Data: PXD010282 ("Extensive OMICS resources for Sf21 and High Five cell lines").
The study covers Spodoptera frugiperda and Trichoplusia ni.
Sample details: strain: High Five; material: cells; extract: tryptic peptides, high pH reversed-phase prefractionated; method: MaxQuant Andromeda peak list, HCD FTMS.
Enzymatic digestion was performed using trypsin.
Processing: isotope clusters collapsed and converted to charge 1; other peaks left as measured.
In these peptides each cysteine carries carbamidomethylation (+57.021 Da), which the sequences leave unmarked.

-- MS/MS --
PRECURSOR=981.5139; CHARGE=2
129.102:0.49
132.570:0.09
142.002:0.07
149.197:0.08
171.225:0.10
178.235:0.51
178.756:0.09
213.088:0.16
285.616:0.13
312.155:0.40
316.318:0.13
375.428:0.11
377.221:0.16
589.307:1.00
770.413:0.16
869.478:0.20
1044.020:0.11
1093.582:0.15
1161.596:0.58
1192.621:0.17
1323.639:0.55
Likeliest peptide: LKGDQDIVYELVPDVMK [90%]
Mods: none
Chemical formula: C88H144N20O28S
Calculated mass: 1961.0180 Da
Share of listed intensity explained: 64%
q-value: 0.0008
Source protein: Dihydroxyacetone phosphate acyltransferase (LOC113499078, A0A7E5W3X0)
Residues: 621-637
Species: Trichoplusia ni
Identified fragments: 377.221: y3 +VMK, 589.307: y5 +PD, 1093.582: y9, 1192.621: y10 +V, 770.413: b7, 869.478: b8 +V, 1161.596: b10 +YE, 129.102: y1-H2O, 213.088: internal-PD, 312.155: internal-VPD